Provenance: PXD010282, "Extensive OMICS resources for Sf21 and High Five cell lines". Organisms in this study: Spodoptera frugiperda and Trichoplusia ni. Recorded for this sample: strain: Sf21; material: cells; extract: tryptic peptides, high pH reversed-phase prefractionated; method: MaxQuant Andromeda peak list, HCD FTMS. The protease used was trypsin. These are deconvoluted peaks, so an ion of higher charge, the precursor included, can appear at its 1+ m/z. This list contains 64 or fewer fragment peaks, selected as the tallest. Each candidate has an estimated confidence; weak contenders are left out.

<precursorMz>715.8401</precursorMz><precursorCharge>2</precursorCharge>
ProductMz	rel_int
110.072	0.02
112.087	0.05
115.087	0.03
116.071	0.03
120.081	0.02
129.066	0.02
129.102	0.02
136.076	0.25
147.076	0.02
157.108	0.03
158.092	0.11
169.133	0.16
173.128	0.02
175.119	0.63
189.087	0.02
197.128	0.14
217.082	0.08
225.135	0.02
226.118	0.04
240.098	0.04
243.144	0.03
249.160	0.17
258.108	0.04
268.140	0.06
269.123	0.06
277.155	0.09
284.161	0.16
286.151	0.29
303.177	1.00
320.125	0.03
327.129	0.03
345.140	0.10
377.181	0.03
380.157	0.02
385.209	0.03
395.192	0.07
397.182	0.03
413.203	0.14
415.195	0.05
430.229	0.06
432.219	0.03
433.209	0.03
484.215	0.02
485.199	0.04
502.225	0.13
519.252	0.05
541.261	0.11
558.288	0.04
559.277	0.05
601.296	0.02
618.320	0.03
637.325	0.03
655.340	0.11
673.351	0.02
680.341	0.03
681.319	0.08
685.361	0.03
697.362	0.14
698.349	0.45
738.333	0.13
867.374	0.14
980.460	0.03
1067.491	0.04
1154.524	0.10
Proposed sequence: IYSSIEGGAAC[+57.0215]FR - near certain
Chemical formula: C62H95N17O20S
Bonds covered: 7 of 12
Order not shown by the fragments: I1-Y2, G8-F12
Ions assigned:
imm R-NH3: 112.087
imm F: 120.081
imm Y: 136.076
y1-H2O: 157.108
y1-NH3: 158.092
y1: 175.119
a2: 249.160
b2: 277.155
b4-H2O: 433.209
y6: 681.319
y7: 738.333
y8: 867.374
y9: 980.460
y10: 1067.491
y11: 1154.524